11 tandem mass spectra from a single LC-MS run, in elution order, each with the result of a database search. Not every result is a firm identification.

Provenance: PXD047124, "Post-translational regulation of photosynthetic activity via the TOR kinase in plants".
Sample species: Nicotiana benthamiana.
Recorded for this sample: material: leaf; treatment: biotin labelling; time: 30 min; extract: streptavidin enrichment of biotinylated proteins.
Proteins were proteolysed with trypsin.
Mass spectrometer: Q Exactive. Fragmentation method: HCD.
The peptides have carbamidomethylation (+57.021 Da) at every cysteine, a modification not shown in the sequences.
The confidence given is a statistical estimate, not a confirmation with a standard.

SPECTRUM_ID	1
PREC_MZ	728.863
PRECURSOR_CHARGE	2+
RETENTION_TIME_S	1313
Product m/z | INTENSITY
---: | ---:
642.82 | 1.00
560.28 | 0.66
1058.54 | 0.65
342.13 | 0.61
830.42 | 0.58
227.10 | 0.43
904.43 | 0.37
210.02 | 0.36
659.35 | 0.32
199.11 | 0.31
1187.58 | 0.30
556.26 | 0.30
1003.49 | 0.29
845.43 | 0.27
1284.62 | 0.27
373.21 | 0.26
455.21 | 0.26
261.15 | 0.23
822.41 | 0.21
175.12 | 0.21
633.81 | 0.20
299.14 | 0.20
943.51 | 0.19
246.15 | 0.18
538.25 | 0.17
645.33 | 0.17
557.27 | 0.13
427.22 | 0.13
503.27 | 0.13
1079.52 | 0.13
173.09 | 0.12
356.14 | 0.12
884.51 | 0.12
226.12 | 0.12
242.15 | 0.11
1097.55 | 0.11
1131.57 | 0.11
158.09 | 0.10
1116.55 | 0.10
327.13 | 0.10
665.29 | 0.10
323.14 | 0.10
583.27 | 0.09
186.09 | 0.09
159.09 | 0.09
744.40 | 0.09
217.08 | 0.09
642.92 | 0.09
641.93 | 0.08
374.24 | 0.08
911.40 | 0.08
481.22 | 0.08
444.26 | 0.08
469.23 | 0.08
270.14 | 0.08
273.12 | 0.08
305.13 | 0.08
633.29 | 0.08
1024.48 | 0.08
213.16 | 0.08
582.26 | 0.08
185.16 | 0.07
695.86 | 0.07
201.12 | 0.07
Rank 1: TAPEDLTPEEINK
Estimated confidence: 99%
Alternative assignments: none close
Chemical formula: C62H101N15O25; Calculated monoisotopic mass: 1455.7093 Da
Ion assignments: y2+ (261.15) | y3+ (374.24) | y7+ (830.42) | y8+ (943.51) | y9+ (1058.54) | y10+ (1187.58) | y11+ (1284.62) | y11++ (642.82) | b2+ (173.09) | b3+ (270.14) | y11-H2O++ (633.81) | a3+ (242.15) | PED internal (342.13) | PEE internal (356.14) | DLTP internal (427.22) | PEDL internal (455.21) | PEEI internal (469.23) | PEDLT internal (556.26) | PEEIN internal (583.27)

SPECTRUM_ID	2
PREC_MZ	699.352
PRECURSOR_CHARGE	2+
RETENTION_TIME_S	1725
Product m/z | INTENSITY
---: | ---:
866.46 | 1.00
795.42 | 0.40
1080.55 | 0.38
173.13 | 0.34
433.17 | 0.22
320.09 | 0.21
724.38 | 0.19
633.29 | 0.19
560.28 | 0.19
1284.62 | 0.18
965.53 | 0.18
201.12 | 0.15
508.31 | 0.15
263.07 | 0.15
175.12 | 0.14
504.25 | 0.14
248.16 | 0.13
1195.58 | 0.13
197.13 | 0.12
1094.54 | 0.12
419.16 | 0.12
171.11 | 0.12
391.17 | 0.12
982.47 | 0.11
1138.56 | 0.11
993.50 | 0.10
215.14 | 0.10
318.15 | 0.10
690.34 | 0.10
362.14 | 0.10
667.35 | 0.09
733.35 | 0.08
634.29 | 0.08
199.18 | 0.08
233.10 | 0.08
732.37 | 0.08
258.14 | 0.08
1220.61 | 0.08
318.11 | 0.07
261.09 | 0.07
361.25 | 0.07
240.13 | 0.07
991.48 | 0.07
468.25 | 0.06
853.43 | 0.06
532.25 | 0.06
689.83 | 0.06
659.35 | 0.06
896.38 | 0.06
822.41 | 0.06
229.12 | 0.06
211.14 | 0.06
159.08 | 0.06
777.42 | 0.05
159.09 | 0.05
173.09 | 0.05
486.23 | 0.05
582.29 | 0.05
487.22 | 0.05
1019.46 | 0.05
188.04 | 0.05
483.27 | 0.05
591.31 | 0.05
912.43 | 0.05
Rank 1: IGM[+15.9949]DVAASEFLTK
Estimated confidence: 99%
Alternative assignments: none close
Chemical formula: C61H100N14O21S; Calculated monoisotopic mass: 1396.6908 Da
Ion assignments: y2+ (248.16) | y3+ (361.25) | y4+ (508.31) | y6+ (724.38) | y7+ (795.42) | y8+ (866.46) | y9+ (965.53) | y9++ (483.27) | y10+ (1080.55) | y12+ (1284.62) | b2+ (171.11) | b3+ (318.15) | b4+ (433.17) | b5+ (532.25) | y7-H2O+ (777.42) | y12-CH4SO+ (1220.61) | b5-CH4SO+ (468.25) | a5+ (504.25) | precursor-CH4SO++ (667.35) | precursor-H2O++ (690.34) | AS internal (159.08) | LT-H2O internal (197.13) | LT internal (215.14) | M[+15.9949]D internal (263.07) | GM[+15.9949]D internal (320.09) | M[+15.9949]DV internal (362.14) | GM[+15.9949]DV internal (419.16)

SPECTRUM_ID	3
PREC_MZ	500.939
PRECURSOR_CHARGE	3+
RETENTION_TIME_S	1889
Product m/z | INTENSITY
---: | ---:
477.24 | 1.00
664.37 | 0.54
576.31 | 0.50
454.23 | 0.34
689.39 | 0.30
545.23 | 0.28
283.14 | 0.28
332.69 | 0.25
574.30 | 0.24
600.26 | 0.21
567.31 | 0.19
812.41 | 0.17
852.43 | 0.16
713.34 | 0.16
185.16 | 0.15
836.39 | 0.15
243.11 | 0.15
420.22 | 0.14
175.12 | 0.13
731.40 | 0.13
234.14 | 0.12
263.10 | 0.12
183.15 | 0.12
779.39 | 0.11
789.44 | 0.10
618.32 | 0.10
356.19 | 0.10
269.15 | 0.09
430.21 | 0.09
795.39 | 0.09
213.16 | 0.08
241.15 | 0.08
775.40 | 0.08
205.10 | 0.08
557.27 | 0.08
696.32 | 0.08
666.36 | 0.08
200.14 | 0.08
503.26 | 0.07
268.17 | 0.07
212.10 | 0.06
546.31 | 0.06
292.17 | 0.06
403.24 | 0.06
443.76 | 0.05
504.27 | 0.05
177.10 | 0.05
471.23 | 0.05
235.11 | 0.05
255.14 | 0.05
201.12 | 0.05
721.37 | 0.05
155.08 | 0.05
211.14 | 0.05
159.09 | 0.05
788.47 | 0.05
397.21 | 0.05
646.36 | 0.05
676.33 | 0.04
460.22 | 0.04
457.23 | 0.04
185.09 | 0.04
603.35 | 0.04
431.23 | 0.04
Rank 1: NQIDEIVLVGGSTR
Estimated confidence: 99%
Alternative assignments: none close
Chemical formula: C63H109N19O23; Calculated monoisotopic mass: 1499.7944 Da
Ion assignments: y1+ (175.12) | y4+ (420.22) | y5+ (477.24) | y6+ (576.31) | y7+ (689.39) | y8+ (788.47) | b2+ (243.11) | b3+ (356.19) | b5+ (600.26) | b6+ (713.34) | b7+ (812.41) | b6-NH3+ (696.32) | b7-NH3+ (795.39) | DEIV internal (457.23)
Another precursor seems to contribute: KYPGGAFDPLGYSK/3 at m/z 500.59, with y2+ (234.14) | b2+ (292.17) | y3+ (397.21) | y4+ (454.23) | b5+ (503.26) | y5+ (567.31) | b6+ (574.30) | y6+ (664.37) | y7+ (779.39) | b8+ (836.39)

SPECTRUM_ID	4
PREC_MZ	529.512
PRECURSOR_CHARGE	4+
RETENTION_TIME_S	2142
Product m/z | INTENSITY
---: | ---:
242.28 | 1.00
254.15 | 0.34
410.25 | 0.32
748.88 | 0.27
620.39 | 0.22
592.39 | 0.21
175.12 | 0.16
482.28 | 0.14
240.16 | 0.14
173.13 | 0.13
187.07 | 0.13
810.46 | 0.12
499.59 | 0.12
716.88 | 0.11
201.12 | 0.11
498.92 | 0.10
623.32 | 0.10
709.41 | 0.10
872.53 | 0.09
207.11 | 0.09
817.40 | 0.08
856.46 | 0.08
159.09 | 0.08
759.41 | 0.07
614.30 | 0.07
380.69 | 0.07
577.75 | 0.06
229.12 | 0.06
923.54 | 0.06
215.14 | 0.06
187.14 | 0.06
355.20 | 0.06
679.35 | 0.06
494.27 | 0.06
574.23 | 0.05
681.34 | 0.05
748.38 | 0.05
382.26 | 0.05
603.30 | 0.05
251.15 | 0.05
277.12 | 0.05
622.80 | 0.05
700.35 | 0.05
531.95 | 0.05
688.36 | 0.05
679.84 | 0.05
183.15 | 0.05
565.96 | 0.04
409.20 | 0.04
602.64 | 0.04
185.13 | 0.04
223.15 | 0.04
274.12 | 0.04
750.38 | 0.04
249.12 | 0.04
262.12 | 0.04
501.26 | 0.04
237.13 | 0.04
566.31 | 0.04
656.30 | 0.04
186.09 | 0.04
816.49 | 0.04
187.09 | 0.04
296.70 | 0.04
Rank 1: GSFETVHIQDALGHEFATR
Estimated confidence: 90%
Alternative assignments: none close
Chemical formula: C93H139N27O30; Calculated monoisotopic mass: 2114.0181 Da
Ion assignments: y1+ (175.12) | y4+ (494.27) | y5+ (623.32) | y6++ (380.69) | y7+ (817.40) | y7++ (409.20) | y9++ (501.26) | y11++ (622.80) | y12++ (679.35) | y13+++ (498.92) | y14+++ (531.95) | y11-NH3++ (614.30) | b3-H2O+ (274.12)
Another precursor seems to contribute: GRPVPIPGSGM[+15.9949]QLTNIAHVR/4 at m/z 529.79, with b4+ (410.25) | y4+ (482.28) | b6+ (620.39) | y6+ (709.41) | y7+ (810.46) | y8+ (923.54)

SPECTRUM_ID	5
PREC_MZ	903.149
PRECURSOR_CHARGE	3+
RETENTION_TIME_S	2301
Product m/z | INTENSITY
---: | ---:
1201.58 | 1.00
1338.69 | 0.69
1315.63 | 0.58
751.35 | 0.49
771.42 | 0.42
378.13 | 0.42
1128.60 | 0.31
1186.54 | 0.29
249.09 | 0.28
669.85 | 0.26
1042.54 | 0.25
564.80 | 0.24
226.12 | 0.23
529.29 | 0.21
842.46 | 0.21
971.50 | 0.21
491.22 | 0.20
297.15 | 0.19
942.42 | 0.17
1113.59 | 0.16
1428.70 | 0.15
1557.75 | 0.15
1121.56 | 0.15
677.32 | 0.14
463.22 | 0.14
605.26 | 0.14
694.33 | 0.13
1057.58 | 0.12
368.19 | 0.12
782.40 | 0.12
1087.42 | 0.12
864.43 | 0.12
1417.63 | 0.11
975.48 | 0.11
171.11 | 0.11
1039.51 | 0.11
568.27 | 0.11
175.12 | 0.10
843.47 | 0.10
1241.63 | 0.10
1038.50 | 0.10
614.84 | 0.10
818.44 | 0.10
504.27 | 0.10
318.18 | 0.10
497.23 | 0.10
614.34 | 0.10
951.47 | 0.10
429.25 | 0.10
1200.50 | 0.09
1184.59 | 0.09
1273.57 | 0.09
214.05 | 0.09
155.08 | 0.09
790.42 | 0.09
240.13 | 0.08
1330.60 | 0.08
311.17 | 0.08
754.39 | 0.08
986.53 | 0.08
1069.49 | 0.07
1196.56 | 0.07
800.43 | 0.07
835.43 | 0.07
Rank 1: LGVTAASFAPAAVAAAPGAAAEAPAVVEEK
Estimated confidence: 80%
Alternative assignments: LGVTAASFAPAAAVAAPGAAAEAPAVVEEK [5%]
Two adjacent residues could be the other way round.
Ion assignments for the leading candidate: y4+ (504.27) | y7+ (771.42) | y8+ (842.46) | y9+ (971.50) | y10+ (1042.54) | y11+ (1113.59) | y13+ (1241.63) | y14+ (1338.69) | y14++ (669.85) | b2+ (171.11) | b9+ (818.44) | b11+ (986.53) | b12+ (1057.58) | y7-NH3+ (754.39) | b9-H2O+ (800.43) | APG internal (226.12) | APA internal (240.13) | AAPG internal (297.15) | APAA internal (311.17) | PGAAA internal (368.19) | PGAAAE internal (497.23)
Another precursor seems to contribute: TM[+15.9949]EINPENAIMEELR/2 at m/z 903.42, with y1+ (175.12) | b2+ (249.09) | b3+ (378.13) | b4+ (491.22) | b5+ (605.26) | y5+ (677.32) | y10+ (1201.58) | y11+ (1315.63) | y12+ (1428.70) | y13+ (1557.75)

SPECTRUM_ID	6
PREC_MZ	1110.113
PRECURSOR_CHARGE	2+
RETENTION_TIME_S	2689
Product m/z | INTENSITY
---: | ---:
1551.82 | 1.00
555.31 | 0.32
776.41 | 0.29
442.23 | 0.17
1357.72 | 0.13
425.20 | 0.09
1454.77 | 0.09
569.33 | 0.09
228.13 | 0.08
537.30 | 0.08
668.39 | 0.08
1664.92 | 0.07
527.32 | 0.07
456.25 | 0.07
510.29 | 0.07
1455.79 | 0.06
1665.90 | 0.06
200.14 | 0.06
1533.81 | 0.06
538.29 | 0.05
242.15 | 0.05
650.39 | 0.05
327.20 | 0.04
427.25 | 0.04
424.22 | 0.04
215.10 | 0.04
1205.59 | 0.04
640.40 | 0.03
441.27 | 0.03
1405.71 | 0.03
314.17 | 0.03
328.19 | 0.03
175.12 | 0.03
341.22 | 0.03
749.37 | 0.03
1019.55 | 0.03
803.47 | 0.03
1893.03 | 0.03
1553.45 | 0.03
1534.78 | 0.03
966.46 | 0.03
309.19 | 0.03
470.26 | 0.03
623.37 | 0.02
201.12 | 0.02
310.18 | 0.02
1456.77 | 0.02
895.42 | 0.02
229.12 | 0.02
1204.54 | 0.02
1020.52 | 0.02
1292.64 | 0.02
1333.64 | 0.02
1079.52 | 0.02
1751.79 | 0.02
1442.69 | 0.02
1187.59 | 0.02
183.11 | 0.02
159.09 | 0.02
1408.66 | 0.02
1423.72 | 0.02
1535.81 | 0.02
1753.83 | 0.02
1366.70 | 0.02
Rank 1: QVVDIIPPGPELLVSEGESIK
Estimated confidence: 90%
Alternative assignments: none close
Chemical formula: C100H167N23O33; Calculated monoisotopic mass: 2218.2097 Da
Ion assignments: y7+ (749.37) | y13+ (1357.72) | y14+ (1454.77) | y15+ (1551.82) | y15++ (776.41) | y16+ (1664.92) | y18+ (1893.03) | b2+ (228.13) | b3+ (327.20) | b4+ (442.23) | b5+ (555.31) | b6+ (668.39) | y15-H2O+ (1533.81) | y15-NH3+ (1534.78) | b3-H2O+ (309.19) | b3-NH3+ (310.18) | b4-H2O+ (424.22) | b4-NH3+ (425.20) | b5-H2O+ (537.30) | b5-NH3+ (538.29) | b6-H2O+ (650.39) | a2+ (200.14) | a5+ (527.32) | a6+ (640.40) | SI-H2O internal (183.11) | SI internal (201.12) | VD internal (215.10) | DI internal (229.12) | VVD internal (314.17) | VDI internal (328.19) | VVDI internal (427.25) | VDII internal (441.27)

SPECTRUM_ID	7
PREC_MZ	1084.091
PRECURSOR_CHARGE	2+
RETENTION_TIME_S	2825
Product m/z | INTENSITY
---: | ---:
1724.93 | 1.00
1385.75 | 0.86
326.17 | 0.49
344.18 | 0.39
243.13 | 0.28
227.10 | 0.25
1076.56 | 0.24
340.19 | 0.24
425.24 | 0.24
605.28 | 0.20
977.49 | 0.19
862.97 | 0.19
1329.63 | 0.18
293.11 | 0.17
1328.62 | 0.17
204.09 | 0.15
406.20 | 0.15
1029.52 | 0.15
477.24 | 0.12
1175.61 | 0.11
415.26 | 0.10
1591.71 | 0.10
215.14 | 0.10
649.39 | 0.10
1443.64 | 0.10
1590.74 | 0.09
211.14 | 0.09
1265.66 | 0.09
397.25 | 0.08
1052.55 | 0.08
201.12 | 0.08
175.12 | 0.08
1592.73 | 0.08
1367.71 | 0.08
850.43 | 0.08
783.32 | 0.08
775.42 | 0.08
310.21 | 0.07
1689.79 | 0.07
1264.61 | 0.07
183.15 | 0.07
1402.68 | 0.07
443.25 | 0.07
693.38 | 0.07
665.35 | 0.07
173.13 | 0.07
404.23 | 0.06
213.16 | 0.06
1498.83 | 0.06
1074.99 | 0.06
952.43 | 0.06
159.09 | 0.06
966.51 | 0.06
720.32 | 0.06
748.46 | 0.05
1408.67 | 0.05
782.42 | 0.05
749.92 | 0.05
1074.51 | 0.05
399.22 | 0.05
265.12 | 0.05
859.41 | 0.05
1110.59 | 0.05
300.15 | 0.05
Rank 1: IETVPELPLVVSDSIEGIEK
Estimated confidence: 90%
Alternative assignments: none close
Chemical formula: C97H163N21O34; Calculated monoisotopic mass: 2166.1671 Da
Ion assignments: y7+ (775.42) | y11+ (1175.61) | y13+ (1385.75) | y13++ (693.38) | y14+ (1498.83) | y14++ (749.92) | y16+ (1724.93) | y16++ (862.97) | b2+ (243.13) | b3+ (344.18) | b4+ (443.25) | b7+ (782.42) | b3-H2O+ (326.17) | b4-H2O+ (425.24) | a2+ (215.14) | a4+ (415.26) | TV-CO internal (173.13) | LP-CO internal (183.15) | TV internal (201.12) | LP internal (211.14) | LV internal (213.16) | PE internal (227.10) | IEG internal (300.15) | PLV internal (310.21) | PELPLV internal (649.39)

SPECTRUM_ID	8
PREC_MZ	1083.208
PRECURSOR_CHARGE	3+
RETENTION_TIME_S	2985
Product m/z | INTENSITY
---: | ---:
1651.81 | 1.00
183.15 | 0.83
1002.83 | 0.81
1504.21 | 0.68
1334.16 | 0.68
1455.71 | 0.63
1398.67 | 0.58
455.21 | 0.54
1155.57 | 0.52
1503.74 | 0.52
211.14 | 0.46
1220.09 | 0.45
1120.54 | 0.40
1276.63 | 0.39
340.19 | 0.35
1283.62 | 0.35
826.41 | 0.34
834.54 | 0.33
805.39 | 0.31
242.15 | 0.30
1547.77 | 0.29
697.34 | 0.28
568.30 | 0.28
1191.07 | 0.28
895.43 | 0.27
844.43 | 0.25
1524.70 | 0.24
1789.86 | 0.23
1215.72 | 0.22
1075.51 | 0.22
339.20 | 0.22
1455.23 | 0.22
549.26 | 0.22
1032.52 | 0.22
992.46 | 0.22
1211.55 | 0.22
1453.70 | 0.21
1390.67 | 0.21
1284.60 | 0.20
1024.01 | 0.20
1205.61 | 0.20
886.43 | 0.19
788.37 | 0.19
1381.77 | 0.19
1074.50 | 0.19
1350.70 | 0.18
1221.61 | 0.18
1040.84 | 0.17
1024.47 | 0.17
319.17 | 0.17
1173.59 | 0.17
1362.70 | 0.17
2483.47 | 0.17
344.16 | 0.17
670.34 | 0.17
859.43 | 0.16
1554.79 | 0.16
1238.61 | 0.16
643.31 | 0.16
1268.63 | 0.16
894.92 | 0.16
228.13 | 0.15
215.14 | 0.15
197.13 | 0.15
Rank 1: AGLPLEDLEFVQFHPTGIYGAGCLITEGSR
Estimated confidence: 99%
Alternative assignments: none close
Chemical formula: C146H223N37O45S; Calculated monoisotopic mass: 3246.6019 Da
Ion assignments: y3+ (319.17) | y5+ (549.26) | y9+ (992.46) | y11+ (1120.54) | y12+ (1283.62) | y14+ (1453.70) | y16+ (1651.81) | y16++ (826.41) | y17++ (894.92) | y19++ (1032.52) | y21++ (1155.57) | y22++ (1220.09) | y23++ (1276.63) | y24++ (1334.16) | y25++ (1398.67) | y26++ (1455.23) | y27++ (1503.74) | y27+++ (1002.83) | b3+ (242.15) | b4+ (339.20) | y17-NH3++ (886.43) | y19-NH3++ (1024.01) | PLE internal (340.19) | PLED internal (455.21) | PLEDL internal (568.30) | PLEDLE internal (697.34)

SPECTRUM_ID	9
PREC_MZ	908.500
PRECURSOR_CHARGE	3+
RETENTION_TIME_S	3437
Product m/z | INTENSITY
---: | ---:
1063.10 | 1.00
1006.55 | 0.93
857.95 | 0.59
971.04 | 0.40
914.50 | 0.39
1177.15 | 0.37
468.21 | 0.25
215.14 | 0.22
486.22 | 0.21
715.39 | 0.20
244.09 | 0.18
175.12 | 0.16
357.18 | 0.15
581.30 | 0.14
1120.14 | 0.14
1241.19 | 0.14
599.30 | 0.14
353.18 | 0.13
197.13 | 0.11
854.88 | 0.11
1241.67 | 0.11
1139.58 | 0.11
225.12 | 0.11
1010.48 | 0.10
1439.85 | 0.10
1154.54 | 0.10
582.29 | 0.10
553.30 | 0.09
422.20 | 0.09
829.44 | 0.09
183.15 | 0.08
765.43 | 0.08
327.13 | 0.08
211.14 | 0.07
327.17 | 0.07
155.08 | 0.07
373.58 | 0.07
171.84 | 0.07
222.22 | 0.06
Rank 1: ELQDIIAILGLDELSEEDRLLVAR
Estimated confidence: 90%
Alternative assignments: none close
Chemical formula: C119H203N31O41; Calculated monoisotopic mass: 2722.4753 Da
Ion assignments: y1+ (175.12) | y12++ (715.39) | y14++ (829.44) | y15++ (857.95) | y16++ (914.50) | y17++ (971.04) | y18++ (1006.55) | y19++ (1063.10) | y21++ (1177.15) | y22++ (1241.19) | b4+ (486.22) | b5+ (599.30) | b2-H2O+ (225.12) | b3-H2O+ (353.18) | b4-H2O+ (468.21) | b5-H2O+ (581.30) | a2+ (215.14) | QD internal (244.09) | LQD internal (357.18)

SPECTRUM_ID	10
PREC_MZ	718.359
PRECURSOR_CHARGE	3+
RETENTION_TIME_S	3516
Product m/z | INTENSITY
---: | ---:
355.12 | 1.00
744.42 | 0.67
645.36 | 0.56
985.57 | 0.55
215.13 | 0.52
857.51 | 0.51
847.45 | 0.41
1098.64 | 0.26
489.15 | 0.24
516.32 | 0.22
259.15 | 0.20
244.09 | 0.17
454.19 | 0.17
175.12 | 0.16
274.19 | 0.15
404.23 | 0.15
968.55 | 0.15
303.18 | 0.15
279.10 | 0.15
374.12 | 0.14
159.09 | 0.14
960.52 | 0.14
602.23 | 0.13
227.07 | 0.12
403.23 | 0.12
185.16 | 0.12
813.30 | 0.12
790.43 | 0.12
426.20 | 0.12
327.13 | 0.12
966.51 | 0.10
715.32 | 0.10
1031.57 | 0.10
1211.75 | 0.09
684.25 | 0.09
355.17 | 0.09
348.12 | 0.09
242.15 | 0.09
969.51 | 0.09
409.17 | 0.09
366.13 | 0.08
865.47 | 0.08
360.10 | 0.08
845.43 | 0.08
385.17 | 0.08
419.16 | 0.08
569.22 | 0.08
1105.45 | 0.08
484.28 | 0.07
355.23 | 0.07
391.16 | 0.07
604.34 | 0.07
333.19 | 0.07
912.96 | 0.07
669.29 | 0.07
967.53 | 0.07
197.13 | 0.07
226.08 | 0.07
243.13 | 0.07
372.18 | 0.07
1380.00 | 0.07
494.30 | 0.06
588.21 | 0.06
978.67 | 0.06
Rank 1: [-17.0265]-QDQVDDEELLQLVELEVR
Estimated confidence: 99%
Alternative assignments: none close
Chemical formula: C92H149N23O36; Calculated monoisotopic mass: 2152.0536 Da
Ion assignments: y1+ (175.12) | y2+ (274.19) | y3+ (403.23) | y4+ (516.32) | y5+ (645.36) | y6+ (744.42) | y7+ (857.51) | y8+ (985.57) | y9+ (1098.64) | y10+ (1211.75) | b2+ (227.07) | b3+ (355.12) | b4+ (454.19) | b5+ (569.22) | b6+ (684.25) | b7+ (813.30) | y8-NH3+ (968.55) | y8-H2O++ (484.28) | a3+ (327.13) | a4+ (426.20) | LQ internal (242.15) | EL internal (243.13) | DQ internal (244.09) | LLQ internal (355.23) | DDE internal (360.10) | EEL internal (372.18) | DEE internal (374.12) | DDEE internal (489.15)

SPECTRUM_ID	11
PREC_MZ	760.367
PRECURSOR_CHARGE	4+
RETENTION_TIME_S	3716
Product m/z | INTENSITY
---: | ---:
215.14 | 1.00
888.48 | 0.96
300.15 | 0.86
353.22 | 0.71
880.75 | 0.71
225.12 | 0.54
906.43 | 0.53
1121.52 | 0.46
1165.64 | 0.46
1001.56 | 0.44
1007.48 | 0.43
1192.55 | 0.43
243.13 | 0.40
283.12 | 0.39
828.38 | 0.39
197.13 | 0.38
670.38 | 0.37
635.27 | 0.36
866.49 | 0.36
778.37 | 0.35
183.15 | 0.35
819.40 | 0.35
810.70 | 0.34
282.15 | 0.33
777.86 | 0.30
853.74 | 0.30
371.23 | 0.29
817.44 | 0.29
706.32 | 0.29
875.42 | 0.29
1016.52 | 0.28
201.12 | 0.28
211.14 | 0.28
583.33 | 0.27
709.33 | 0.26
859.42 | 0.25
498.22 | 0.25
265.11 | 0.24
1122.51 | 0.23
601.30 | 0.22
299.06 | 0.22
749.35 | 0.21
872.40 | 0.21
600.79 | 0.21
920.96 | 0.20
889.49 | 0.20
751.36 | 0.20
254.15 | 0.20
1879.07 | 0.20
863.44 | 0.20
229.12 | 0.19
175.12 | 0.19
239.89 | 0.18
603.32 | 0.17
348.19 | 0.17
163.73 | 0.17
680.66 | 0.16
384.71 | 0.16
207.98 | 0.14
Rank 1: ELGVPIVM[+15.9949]HDYLTGGFTANTSLAHYCR
Estimated confidence: 99%
Alternative assignments: none close
Chemical formula: C134H204N36O41S2; Calculated monoisotopic mass: 3037.4426 Da
Ion assignments: y1+ (175.12) | y3+ (498.22) | y4+ (635.27) | y5+ (706.32) | y6+ (819.40) | y7+ (906.43) | y8+ (1007.48) | y9+ (1121.52) | y10+ (1192.55) | y13++ (749.35) | y14++ (777.86) | y15++ (828.38) | y21+++ (810.70) | y23+++ (880.75) | b2+ (243.13) | b3+ (300.15) | b2-H2O+ (225.12) | b3-H2O+ (282.15) | a2+ (215.14) | PI-CO internal (183.15) | VP internal (197.13) | SL internal (201.12) | PI internal (211.14) | GVP internal (254.15) | PIVM[+15.9949]HD internal (709.33) | y14++ isotope (778.37)